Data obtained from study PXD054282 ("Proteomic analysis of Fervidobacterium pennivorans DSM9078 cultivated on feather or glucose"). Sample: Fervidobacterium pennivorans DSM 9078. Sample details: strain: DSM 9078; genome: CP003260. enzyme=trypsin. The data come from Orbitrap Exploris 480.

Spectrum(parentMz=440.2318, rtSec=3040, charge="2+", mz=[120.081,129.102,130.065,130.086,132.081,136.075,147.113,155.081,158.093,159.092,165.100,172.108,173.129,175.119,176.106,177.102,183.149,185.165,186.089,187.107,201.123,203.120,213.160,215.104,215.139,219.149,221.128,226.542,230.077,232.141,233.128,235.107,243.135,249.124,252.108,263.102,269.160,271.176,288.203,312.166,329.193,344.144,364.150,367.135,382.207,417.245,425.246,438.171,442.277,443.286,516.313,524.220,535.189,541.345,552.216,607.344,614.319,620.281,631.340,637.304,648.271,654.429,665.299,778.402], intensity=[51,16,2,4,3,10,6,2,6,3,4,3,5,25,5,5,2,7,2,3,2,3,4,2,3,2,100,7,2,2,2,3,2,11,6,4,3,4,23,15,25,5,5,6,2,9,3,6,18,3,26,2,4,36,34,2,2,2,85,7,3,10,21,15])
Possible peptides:
- TFDVEIR: 99%
Modified residues: none
Chemical formula: C39H62N10O13
Monoisotopic mass: 878.4498 Da
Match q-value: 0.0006
Species: Fervidobacterium pennivorans
Precursor neutral mass: 878.449 Da
Stretches of unproven order: none
Fragment matches: 120.081 = imm F, 158.093 = y1-NH3, 175.119 = y1, 187.107 = int. DV-CO, 215.104 = int. DV, 215.139 = int. EI-CO, 221.128 = a2, 235.107 = int. FD-CO, 243.135 = int. EI, 249.124 = b2, 263.102 = int. FD, 271.176 = y2-NH3, 288.203 = y2, 344.144 = int. DVE, 364.150 = b3, 417.245 = y3, 516.313 = y4, 614.319 = y5-NH3, 631.340 = y5, 778.402 = y6